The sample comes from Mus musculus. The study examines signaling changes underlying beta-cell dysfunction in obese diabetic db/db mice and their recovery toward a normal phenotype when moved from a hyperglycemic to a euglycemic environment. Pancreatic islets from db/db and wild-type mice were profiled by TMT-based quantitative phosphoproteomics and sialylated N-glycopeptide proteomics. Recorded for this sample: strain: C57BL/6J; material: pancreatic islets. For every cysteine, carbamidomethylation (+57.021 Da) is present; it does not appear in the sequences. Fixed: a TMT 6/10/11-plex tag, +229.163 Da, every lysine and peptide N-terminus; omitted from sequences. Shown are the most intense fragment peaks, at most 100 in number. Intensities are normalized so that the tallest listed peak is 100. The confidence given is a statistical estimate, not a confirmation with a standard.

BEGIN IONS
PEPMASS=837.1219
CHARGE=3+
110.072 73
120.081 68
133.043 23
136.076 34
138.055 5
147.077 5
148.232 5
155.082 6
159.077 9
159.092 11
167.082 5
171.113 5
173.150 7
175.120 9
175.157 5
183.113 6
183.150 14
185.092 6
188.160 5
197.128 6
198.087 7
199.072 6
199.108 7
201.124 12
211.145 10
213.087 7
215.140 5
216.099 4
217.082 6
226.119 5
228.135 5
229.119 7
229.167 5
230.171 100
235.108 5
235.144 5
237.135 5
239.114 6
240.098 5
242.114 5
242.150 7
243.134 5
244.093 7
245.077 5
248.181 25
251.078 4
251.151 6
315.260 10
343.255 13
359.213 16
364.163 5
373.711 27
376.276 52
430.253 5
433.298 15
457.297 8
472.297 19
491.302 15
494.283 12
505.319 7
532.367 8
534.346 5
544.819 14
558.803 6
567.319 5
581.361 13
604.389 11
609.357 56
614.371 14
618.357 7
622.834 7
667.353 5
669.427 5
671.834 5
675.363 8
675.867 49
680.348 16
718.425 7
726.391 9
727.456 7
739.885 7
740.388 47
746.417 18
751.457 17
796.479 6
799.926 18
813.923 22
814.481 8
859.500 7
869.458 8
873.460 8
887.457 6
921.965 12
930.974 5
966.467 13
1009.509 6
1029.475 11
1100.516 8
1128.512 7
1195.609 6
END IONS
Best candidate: ELHHLQEQN[Deamidated]VSNVFLDK
Assignment confidence: 0.90
Mods: deamidation on N9
Elemental formula: C106[13C]8H179N27[15N]2O34
Precursor error: +2.4 ppm
Intensity explained: 43%
Bonds covered: 13 of 16
Protein match: Ceruloplasmin (Cp, Q61147)
Protein positions: 749-765
Species: Mus musculus
Precursor neutral mass: 2508.344 Da
Residues the ladder does not order: V10-V13
Fragment assignments: y1 at 376.276; y2 at 491.302; y3 at 604.389; y4 at 751.457; b1 at 359.213; b2 at 472.297; b3 at 609.357; b4 at 746.417; b4++ at 373.711; b5 at 859.500; b5++ at 430.253; b6++ at 494.283; b7++ at 558.803; b8++ at 622.834; b9++ at 680.348; y8-NH3++ at 567.319; b9-NH3++ at 671.834; a3 at 581.361; a4 at 718.425; immonium H at 110.072; immonium F at 120.081; whole tag at 230.171